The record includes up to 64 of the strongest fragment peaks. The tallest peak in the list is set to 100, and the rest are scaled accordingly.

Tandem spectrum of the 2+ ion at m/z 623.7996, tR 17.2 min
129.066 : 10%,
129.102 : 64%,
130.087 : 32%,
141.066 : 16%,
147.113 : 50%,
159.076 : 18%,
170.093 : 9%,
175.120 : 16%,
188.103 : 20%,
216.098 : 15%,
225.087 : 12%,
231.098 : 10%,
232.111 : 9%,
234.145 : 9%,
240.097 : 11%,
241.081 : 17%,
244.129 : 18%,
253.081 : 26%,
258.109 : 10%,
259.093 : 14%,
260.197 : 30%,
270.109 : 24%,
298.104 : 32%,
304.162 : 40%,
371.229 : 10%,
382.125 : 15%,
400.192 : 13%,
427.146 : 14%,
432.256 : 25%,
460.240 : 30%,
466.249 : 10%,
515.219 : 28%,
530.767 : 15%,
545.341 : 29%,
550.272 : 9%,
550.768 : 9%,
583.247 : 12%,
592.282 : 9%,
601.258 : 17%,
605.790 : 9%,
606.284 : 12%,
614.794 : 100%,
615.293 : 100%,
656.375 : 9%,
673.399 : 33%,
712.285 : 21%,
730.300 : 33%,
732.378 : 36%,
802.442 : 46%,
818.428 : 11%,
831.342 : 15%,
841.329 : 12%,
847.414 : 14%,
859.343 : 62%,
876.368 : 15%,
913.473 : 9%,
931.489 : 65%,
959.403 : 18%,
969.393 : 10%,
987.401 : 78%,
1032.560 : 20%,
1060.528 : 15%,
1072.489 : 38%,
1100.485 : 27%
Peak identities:
147.113,y1
260.197,y2
1060.528,y8
530.767,y8^2+
601.258,b4
730.300,b5
859.343,b6
987.401,b7
1100.485,b8
129.102,y1-H2O
130.087,y1-NH3
371.229,y3-NH3
583.247,b4-H2O
712.285,b5-H2O
841.329,b6-H2O
969.393,b7-H2O
159.076,a1
959.403,a7
1072.489,a8
614.794,precursor-H2O^2+
231.098,internal-EE-CO
240.097,internal-EQ-H2O
241.081,internal-EE-H2O
258.109,internal-EQ
259.093,internal-EE
615.293,precursor-H2O^2+ isotope
Putative peptide: E(+57.02)REEEEQLK
Estimated probability: 60%
Other possibilities: (+57.02)-EREEEEQLK (prob. 20%)
These differ only in where the modification sits.
Neutral mass: 1245.585 Da

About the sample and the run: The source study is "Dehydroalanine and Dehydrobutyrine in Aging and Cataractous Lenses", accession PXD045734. Derived from Homo sapiens. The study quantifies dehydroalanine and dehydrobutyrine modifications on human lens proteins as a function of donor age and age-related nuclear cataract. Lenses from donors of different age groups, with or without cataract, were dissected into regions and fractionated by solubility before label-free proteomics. The sample: material: lens fiber cells; extract: urea-insoluble fraction. Enzyme used for proteolysis: trypsin. Mass spectrometer Q Exactive, fragmentation HCD.